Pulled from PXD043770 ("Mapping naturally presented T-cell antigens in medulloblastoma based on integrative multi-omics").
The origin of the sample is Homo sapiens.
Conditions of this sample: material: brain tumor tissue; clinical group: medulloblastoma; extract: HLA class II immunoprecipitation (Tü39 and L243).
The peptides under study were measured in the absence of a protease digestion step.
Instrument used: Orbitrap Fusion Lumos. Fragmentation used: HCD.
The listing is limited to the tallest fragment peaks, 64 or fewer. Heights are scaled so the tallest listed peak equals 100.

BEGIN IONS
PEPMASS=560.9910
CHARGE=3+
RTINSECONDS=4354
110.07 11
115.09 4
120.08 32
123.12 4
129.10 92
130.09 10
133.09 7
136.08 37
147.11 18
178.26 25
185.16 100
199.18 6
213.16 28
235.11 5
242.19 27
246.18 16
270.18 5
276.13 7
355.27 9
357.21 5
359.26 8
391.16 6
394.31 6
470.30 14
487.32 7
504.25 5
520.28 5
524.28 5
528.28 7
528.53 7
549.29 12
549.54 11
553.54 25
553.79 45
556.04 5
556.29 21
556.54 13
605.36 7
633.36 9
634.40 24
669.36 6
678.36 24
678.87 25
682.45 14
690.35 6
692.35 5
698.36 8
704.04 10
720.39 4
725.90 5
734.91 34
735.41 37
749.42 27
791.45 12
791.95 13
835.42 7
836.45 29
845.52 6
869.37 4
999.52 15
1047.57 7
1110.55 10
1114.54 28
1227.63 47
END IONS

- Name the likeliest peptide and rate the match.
  VILKLDYSDFQIVK - near certain, 99%

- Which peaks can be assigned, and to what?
  * 120.08 = immonium F
* 129.10 = y1-H2O
* 130.09 = y1-NH3
* 136.08 = immonium Y
* 147.11 = y1
* 185.16 = a2
* 213.16 = b2
* 242.19 = LK internal
* 246.18 = y2
* 276.13 = FQ internal
* 355.27 = ILK internal
* 357.21 = KLD internal
* 359.26 = y3
* 391.16 = DFQ internal
* 470.30 = y4-NH3
* 487.32 = y4
* 504.25 = DFQI internal
* 520.28 = KLDY internal
* 634.40 = y5
* 669.36 = y11-H2O²⁺
* 678.36 = y11²⁺
* 678.87 = y11²⁺ isotope
* 682.45 = b6
* 725.90 = y12-H2O²⁺
* 734.91 = y12²⁺
* 735.41 = y12²⁺ isotope
* 749.42 = y6
* 791.45 = y13²⁺
* 791.95 = y13²⁺ isotope
* 836.45 = y7
* 845.52 = b7
* 999.52 = y8
* 1047.57 = b9
* 1114.54 = y9
* 1227.63 = y10